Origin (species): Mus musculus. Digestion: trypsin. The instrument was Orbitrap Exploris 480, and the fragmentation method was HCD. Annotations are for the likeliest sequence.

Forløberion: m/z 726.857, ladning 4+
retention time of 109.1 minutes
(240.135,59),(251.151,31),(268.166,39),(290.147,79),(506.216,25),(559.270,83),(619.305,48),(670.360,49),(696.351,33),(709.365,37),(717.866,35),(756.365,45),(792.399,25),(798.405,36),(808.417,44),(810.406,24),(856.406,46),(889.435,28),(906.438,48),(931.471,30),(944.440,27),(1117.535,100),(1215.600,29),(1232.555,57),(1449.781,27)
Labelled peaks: y2+ (290.147), y4+ (506.216), y5+ (619.305), y6+ (756.365), y9+ (1117.535), y9++ (559.270), y10+ (1232.555), y13++ (798.405), y15++ (906.438), b3+ (240.135), int. LH (251.151), int. PAV (268.166)
Likeliest peptide: APAVGQFWHVTDLHLDPTYHITDDR (probable)
Mods: none | Theoretical neutral mass: 2903.3991 Da | Matched intensity: 60% | Bonds covered: 9 of 24 | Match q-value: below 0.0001 | Protein's organism: Mus musculus | Precursor neutral mass: 2903.399 Da